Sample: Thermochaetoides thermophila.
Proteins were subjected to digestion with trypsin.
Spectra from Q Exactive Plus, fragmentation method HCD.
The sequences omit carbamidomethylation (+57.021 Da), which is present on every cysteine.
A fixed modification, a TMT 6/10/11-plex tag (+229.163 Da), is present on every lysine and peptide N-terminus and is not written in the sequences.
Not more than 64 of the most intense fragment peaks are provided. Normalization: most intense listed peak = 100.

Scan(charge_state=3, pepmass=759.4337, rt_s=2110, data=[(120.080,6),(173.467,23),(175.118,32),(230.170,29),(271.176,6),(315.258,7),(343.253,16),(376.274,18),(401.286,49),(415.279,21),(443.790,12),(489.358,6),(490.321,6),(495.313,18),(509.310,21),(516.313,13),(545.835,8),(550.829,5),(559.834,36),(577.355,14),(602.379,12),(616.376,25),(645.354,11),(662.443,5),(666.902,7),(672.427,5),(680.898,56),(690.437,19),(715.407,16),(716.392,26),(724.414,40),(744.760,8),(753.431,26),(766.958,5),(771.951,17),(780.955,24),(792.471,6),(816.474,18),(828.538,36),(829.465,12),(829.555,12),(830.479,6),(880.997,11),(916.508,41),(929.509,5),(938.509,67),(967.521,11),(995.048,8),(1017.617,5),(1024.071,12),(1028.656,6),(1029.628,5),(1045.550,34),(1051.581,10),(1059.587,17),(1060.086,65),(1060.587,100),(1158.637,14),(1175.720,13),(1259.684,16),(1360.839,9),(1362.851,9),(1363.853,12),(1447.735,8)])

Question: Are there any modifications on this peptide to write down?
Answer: No, there is none to report.

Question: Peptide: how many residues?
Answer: Residues: 16.

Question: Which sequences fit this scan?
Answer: LKEGMTLESLAEDLLR
Confidence: 99%

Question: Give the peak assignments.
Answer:
y(1)	175.118
whole tag	230.170
y(2)-NH3	271.176
a(1)	315.258
b(1)	343.253
y(3)	401.286
b(3) 2+	415.279
b(4) 2+	443.790
b(5) 2+	509.310
y(4)	516.313
b(6)-H2O 2+	550.829
b(6) 2+	559.834
b(7) 2+	616.376
y(5)	645.354
b(8) 2+	680.898
b(9)-H2O 2+	715.407
y(6)	716.392
b(9) 2+	724.414
prec-H2O 3+	753.431
b(10)-H2O 2+	771.951
b(10) 2+	780.955
b(11) 2+	816.474
b(3)	829.555
b(12) 2+	880.997
y(8)	916.508
b(13)-H2O 2+	929.509
b(13) 2+	938.509
y(15) 2+	967.521
b(14) 2+	995.048
b(5)	1017.617
y(9)	1045.550
y(10)	1158.637
y(11)	1259.684
y(13)	1447.735
Probably mixed in: LFSLPELLK/2 at m/z 759.49, with y(1) 376.274, y(2) 489.358, b(2) 490.321, b(3) 577.355, b(4) 690.437, y(5) 828.538, y(7) 1028.656, y(8) 1175.720